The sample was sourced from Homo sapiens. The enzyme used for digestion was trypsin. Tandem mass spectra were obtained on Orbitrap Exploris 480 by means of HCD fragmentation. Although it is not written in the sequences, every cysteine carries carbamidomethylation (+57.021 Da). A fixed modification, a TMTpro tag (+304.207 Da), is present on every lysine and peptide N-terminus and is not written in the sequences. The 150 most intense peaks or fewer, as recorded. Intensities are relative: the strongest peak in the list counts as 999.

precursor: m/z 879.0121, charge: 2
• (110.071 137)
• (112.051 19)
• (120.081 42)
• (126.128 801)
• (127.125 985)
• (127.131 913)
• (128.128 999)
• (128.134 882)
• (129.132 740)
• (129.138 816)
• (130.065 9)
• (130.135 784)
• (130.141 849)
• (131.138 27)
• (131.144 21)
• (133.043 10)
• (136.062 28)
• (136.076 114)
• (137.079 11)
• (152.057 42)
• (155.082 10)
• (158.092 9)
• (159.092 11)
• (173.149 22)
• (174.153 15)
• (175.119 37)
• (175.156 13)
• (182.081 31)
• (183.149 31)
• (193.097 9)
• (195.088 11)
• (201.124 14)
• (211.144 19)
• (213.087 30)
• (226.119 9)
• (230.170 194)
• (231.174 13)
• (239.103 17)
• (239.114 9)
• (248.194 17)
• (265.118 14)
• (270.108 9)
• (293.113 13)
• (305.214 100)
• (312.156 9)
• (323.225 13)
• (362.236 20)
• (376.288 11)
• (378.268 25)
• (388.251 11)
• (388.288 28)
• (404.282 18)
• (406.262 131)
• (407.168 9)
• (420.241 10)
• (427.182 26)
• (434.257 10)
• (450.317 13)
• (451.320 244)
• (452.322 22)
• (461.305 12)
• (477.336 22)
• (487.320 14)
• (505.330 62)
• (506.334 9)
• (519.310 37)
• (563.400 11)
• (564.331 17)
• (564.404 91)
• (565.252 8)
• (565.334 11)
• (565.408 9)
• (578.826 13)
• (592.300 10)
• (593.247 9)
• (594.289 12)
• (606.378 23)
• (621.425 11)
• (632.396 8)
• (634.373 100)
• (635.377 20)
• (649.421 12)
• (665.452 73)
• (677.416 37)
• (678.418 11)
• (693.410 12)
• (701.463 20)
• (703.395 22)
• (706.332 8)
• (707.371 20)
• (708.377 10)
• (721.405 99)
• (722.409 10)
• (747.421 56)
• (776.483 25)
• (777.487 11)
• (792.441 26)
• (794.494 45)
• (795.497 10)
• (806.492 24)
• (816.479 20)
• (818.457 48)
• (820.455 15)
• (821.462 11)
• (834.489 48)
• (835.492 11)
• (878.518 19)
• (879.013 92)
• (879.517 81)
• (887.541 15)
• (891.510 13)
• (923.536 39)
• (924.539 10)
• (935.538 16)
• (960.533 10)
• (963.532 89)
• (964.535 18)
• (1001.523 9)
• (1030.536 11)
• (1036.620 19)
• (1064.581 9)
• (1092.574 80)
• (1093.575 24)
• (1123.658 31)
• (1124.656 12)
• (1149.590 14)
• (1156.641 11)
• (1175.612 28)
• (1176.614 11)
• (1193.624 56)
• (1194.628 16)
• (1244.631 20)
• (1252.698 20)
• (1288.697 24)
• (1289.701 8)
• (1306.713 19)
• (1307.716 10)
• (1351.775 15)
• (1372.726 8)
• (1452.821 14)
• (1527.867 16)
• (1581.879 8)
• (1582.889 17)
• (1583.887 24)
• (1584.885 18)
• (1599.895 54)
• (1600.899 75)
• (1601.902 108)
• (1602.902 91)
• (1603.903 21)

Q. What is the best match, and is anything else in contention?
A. TVESLEETLK (very high, 99%)

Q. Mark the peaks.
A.
- 451.32: y1
- 564.40: y2
- 665.45: y3
- 794.49: y4
- 923.54: y5
- 1036.62: y6
- 1123.66: y7
- 1252.70: y8
- 1351.78: y9
- 406.26: b1
- 505.33: b2
- 634.37: b3
- 721.41: b4
- 834.49: b5
- 963.53: b6
- 1092.57: b7
- 1193.62: b8
- 1306.71: b9
- 776.48: y4-18
- 487.32: b2-18
- 703.40: b4-18
- 816.48: b5-18
- 1175.61: b8-18
- 1288.70: b9-18
- 378.27: a1
- 477.34: a2
- 606.38: a3
- 693.41: a4
- 806.49: a5
- 935.54: a6
- 1064.58: a7
- 879.01: p^2
- 201.12: SL internal
- 305.21: intact tag
- 126.13: reporter ion
- 127.13: reporter ion
- 127.13: reporter ion
- 128.13: reporter ion
- 128.13: reporter ion
- 129.13: reporter ion
- 129.14: reporter ion
- 130.14: reporter ion
- 130.14: reporter ion
- 131.14: reporter ion
- 131.14: reporter ion
- 452.32: y1 isotope
- 506.33: b2 isotope
- 565.41: y2 isotope
- 635.38: b3 isotope
- 722.41: b4 isotope
- 777.49: y4-18 isotope
- 795.50: y4 isotope
- 835.49: b5 isotope
- 879.52: p^2 isotope
- 924.54: y5 isotope
- 964.54: b6 isotope
- 1093.58: b7 isotope
- 1124.66: y7 isotope
- 1176.61: b8-18 isotope
- 1194.63: b8 isotope
- 1289.70: b9-18 isotope
- 1307.72: b9 isotope
Probable second peptide in the scan: VDIDAPDVDVHGPDWHLK, 3+, precursor 879.47. Ions: b2 519.31, b3 632.40, y3 701.46, b4 747.42, b5 818.46, y4 887.54, b7 1030.54, y7 1156.64, b9 1244.63